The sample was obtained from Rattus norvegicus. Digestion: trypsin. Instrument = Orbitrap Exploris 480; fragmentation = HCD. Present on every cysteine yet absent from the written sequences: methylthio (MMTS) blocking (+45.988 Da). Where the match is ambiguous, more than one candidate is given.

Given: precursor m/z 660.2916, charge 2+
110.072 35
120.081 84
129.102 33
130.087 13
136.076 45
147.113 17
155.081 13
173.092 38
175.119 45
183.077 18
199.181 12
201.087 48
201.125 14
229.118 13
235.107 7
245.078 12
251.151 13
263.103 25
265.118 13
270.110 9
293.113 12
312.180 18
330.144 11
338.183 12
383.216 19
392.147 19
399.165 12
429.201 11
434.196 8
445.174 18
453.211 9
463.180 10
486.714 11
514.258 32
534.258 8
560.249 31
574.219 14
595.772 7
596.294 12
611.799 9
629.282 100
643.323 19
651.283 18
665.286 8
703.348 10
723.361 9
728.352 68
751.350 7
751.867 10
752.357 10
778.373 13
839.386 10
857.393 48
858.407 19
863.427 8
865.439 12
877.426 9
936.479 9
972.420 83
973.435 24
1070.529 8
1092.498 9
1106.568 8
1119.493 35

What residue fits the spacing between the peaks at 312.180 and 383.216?
Gap: 71.036 | Match: alanine (A) | Residue mass: 71.037

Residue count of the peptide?
Number of residues: 11.

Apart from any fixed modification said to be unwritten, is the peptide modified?
Nope.

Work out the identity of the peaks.
y5 (629.282); F immonium (120.081); y8 (972.420); y6 (728.352); b2 (201.087); y7 (857.393); y1 (175.119); a2 (173.092); y9 (1119.493); H immonium (110.072); y4 (514.258); y9 2+ (560.249); int. FD (263.103); y3 (383.216); int. FDE (392.147); b4-H2O (445.174); b2-H2O (183.077); parent-H2O 2+ (651.283); y2 (312.180); b5-H2O (574.219); int. EV-CO (201.125); int. EV (229.118); int. DE (245.078); y7 2+ (429.201); y8 2+ (486.714); b3-H2O (330.144); y7-H2O (839.386); b4 (463.180); int. FD-CO (235.107); y10 2+ (595.772)

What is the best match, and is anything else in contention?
{"EAFDEVDMAHR": 0.99}